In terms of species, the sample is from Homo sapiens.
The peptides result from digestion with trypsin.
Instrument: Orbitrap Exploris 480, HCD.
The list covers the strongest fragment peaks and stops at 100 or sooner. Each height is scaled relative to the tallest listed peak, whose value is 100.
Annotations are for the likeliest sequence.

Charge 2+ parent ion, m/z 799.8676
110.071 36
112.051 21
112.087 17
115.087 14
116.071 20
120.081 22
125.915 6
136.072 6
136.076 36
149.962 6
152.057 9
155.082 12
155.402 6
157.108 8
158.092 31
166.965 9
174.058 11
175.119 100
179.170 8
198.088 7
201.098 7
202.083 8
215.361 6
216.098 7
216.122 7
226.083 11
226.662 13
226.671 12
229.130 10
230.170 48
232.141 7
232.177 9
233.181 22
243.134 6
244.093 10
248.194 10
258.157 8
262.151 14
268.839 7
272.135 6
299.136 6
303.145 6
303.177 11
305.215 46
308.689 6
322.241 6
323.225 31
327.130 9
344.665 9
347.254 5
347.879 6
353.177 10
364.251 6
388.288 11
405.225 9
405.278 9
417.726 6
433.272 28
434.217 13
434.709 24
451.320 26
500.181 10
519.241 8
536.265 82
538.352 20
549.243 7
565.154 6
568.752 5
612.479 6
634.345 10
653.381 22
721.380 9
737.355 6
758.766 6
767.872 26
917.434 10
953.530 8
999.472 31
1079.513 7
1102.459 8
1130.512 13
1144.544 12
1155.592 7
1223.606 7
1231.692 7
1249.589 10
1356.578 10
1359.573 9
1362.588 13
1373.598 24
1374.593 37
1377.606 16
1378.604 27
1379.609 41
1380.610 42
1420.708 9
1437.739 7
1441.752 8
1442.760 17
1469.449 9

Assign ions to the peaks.
mz,ion
175.119,y1
433.272,b1
634.345,b3
721.380,b4
999.472,b6
1130.512,b7
157.108,y1-18
158.092,y1-17
258.157,y2-64
405.225,y3-64
536.265,y4-64
1102.459,y9-64
405.278,a1
767.872,prec-64^2+
112.087,R-17 immonium
120.081,F immonium
136.076,Y immonium
305.215,whole tag

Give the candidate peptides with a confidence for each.
[TMTpro]-QSNSYDMFM[Oxidation]R
Reliability: probable
Alternative assignments: [TMTpro]-QSNSYDM[Oxidation]FMR (outside chance)

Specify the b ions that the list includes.
b1, b3, b4, b6 and b7.

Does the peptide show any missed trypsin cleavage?
Count: 0.

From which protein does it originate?
Aspartate--tRNA ligase, cytoplasmic (DARS1, P14868), residues 412 to 421.

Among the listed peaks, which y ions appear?
y1.